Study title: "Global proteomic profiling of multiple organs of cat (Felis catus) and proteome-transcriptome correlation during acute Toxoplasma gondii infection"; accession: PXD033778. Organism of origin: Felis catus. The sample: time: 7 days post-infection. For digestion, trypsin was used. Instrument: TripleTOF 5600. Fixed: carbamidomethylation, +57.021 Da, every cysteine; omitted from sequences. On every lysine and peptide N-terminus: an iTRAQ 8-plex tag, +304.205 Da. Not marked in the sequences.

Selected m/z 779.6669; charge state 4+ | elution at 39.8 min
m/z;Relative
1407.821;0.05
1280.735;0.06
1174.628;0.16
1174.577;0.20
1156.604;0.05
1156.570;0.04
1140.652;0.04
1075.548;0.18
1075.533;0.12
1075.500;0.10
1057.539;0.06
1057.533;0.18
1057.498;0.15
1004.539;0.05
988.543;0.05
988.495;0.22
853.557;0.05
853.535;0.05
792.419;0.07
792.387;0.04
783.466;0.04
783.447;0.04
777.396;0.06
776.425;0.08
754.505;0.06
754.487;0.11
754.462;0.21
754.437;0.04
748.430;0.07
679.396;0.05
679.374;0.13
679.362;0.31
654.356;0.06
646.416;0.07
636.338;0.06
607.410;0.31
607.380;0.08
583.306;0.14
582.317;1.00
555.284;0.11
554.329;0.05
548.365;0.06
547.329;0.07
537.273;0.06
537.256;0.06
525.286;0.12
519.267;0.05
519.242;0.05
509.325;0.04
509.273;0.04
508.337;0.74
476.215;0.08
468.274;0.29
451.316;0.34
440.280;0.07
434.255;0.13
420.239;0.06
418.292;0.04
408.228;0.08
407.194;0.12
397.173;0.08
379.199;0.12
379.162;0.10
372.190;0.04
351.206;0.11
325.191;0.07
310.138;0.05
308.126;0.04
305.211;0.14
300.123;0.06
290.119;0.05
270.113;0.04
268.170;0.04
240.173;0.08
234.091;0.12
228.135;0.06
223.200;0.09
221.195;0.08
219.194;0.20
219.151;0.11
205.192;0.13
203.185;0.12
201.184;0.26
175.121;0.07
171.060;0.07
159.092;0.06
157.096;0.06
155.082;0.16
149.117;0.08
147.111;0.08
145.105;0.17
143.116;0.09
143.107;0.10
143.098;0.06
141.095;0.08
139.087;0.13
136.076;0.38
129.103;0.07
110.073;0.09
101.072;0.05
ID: YGGPPPDSVYSGVQPGIGTEVFVGK - 99%
Mods: only the fixed ones; Formula: C129[13C]14H219N33[15N]2O42; Error: -3.3 ppm; Intensity explained: 43%; Cleavages seen: 14 of 24; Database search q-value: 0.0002; Source protein: RRM domain-containing protein (HNRNPR, A0ABI8A0B9); Order not shown by the fragments: P6-D7, Y10-Q14, P15-I17, G18-E20
Annotation: 451.316 -> y1, 508.337 -> y2, 607.410 -> y3, 754.487 -> y4, 853.535 -> y5, 1140.652 -> y8, 1407.821 -> y11, 468.274 -> b1, 582.317 -> b3, 679.374 -> b4, 776.425 -> b5, 988.495 -> b7, 1075.533 -> b8, 1174.628 -> b9, 1057.533 -> b8-18, 1156.604 -> b9-18, 440.280 -> a1, 554.329 -> a3, 748.430 -> a5, 228.135 -> int. GIG, 310.138 -> int. PPD, 372.190 -> int. SGVQ, 397.173 -> int. PPDS, 407.194 -> int. PPPD, 101.072 -> imm. Q, 136.076 -> imm. Y, 305.211 -> cleaved tag